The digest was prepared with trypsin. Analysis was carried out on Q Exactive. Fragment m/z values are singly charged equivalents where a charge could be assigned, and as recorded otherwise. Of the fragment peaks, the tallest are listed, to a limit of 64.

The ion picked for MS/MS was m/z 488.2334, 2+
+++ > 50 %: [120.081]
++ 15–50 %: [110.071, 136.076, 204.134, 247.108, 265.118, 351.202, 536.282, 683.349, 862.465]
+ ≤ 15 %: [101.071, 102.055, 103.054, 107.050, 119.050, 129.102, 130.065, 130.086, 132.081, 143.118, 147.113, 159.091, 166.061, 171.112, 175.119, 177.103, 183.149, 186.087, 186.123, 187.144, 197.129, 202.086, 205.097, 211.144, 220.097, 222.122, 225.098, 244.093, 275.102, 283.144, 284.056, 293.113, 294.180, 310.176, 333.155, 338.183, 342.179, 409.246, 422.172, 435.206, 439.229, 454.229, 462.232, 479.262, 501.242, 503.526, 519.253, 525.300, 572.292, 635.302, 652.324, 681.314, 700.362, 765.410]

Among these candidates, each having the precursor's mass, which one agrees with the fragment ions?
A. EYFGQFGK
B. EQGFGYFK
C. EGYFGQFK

A, that is, EYFGQFGK.

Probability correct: 99%
Peak labels:
120.081 → F immonium
536.282 → y5
136.076 → Y immonium
265.118 → a2
683.349 → y6
351.202 → y3
204.134 → y2
147.113 → y1
129.102 → y1-H2O
333.155 → internal FGQ
101.071 → Q immonium
130.086 → y1-NH3
186.087 → internal GQ
186.123 → y2-H2O
102.055 → a1
462.232 → y4-NH3
342.179 → y6 2+
205.097 → internal FG
177.103 → internal FG-CO
479.262 → y4
293.113 → b2
422.172 → b3-H2O
519.253 → y5-NH3
275.102 → b2-H2O